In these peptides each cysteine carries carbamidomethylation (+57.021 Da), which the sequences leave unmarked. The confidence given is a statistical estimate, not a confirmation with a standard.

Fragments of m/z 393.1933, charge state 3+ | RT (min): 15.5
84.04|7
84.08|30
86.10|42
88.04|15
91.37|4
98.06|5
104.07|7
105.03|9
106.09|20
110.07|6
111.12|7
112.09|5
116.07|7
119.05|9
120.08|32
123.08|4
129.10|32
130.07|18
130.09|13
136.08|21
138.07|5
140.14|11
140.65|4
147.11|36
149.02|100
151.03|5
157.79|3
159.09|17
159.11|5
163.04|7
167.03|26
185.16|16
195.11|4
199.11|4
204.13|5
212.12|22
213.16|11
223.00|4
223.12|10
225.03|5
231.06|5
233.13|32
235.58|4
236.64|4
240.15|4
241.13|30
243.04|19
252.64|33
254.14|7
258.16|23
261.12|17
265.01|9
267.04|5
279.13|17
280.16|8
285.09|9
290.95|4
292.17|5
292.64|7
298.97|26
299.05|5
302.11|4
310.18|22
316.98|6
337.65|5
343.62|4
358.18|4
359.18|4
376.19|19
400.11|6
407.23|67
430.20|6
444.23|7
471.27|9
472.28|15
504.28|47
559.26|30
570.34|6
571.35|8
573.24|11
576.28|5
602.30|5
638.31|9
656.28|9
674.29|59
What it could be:
* TRWDDPPYK (0.99)
Elemental formula: C54H76N14O16 | Monoisotopic mass: 1176.5564 Da | Precursor error: +1.4 ppm | Explained intensity: 43% | Bonds covered: 7 of 8 | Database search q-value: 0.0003
Fragment annotation:
Imm-K-NH3	84.08
Imm-D	88.04
Imm-R-NH3	112.09
y1-H2O	129.10
y1-NH3	130.09
Imm-Y	136.08
y1	147.11
Imm-W	159.09
b2-H2O	240.15
b2-NH3	241.13
y4++	252.64
b2	258.16
y2-H2O	292.17
y2	310.18
b5++	337.65
internal-PPY	358.18
y3	407.23
b3	444.23
y4	504.28
b4	559.26
internal-RWDD	573.24
b5-H2O	656.28
b5	674.29

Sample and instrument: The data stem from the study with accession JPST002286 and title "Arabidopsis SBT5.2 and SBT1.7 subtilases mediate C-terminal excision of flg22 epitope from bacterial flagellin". Sample details: organism: Arabidopsis thaliana; strain: Columbia; material: native 2D gel piece of submerged culture medium; genotype: wild type; medium: B5 liquid medium with 1% sucrose; extract: in-gel Lys-C/trypsin digest. The protease here was trypsin. Note that the data were acquired on Q Exactive with HCD fragmentation.